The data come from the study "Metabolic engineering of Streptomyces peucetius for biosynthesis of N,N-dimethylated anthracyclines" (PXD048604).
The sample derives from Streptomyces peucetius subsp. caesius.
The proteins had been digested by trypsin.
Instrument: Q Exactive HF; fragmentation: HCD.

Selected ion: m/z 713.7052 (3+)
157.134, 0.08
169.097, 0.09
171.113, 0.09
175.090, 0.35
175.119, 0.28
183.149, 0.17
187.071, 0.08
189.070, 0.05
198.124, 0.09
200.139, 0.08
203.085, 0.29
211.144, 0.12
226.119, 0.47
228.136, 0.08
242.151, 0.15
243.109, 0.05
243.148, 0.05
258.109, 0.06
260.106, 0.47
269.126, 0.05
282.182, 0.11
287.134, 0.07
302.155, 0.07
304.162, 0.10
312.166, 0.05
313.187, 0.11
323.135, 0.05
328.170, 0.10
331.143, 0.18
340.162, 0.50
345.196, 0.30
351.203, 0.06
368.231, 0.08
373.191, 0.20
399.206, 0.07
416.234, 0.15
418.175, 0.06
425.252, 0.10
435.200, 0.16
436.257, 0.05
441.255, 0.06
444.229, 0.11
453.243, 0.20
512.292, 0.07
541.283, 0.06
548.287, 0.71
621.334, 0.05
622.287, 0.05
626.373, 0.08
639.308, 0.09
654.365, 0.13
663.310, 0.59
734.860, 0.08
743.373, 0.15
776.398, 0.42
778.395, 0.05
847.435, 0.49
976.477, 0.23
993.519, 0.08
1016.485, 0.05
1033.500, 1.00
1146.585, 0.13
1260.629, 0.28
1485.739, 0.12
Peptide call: AMGIAPLPQNLGEAIDLMER
Confidence: firm
Other contenders: none in contention
Monoisotopic mass: 2138.0864 Da | Mass error: +3.4 ppm | Intensity explained: 88% | Cleavages seen: 17 of 19 | Precursor neutral mass: 2138.094 Da
Annotation:
157.134, 0.08 = unassigned
169.097, 0.09 = internal-AP
171.113, 0.09 = internal-GI
175.090, 0.35 = a2
175.119, 0.28 = y1
183.149, 0.17 = internal-PL-28
187.071, 0.08 = internal-GE
189.070, 0.05 = internal-MG
198.124, 0.09 = internal-PQ-28
200.139, 0.08 = internal-NL-28
203.085, 0.29 = b2
211.144, 0.12 = internal-PL
226.119, 0.47 = internal-PQ
228.136, 0.08 = internal-NL
242.151, 0.15 = internal-GIA
243.109, 0.05 = internal-QN
243.148, 0.05 = unassigned
258.109, 0.06 = internal-GEA
260.106, 0.47 = b3
269.126, 0.05 = unassigned
282.182, 0.11 = internal-IAP
287.134, 0.07 = y2-17
302.155, 0.07 = internal-MGI
304.162, 0.10 = y2
312.166, 0.05 = unassigned
313.187, 0.11 = unassigned
323.135, 0.05 = unassigned
328.170, 0.10 = unassigned
331.143, 0.18 = unassigned
340.162, 0.50 = internal-PQN
345.196, 0.30 = a4
351.203, 0.06 = unassigned
368.231, 0.08 = unassigned
373.191, 0.20 = b4
399.206, 0.07 = unassigned
416.234, 0.15 = a5
418.175, 0.06 = y3-17
425.252, 0.10 = unassigned
435.200, 0.16 = y3
436.257, 0.05 = internal-PLPQ
441.255, 0.06 = unassigned
444.229, 0.11 = b5
453.243, 0.20 = internal-LPQN
512.292, 0.07 = unassigned
541.283, 0.06 = b6
548.287, 0.71 = y4
621.334, 0.05 = unassigned
622.287, 0.05 = unassigned
626.373, 0.08 = a7
639.308, 0.09 = internal-PQNLGE
654.365, 0.13 = b7
663.310, 0.59 = y5
734.860, 0.08 = y13-17^2
743.373, 0.15 = y13^2
776.398, 0.42 = y6
778.395, 0.05 = unassigned
847.435, 0.49 = y7
976.477, 0.23 = y8
993.519, 0.08 = b10
1016.485, 0.05 = unassigned
1033.500, 1.00 = y9
1146.585, 0.13 = y10
1260.629, 0.28 = y11
1485.739, 0.12 = y13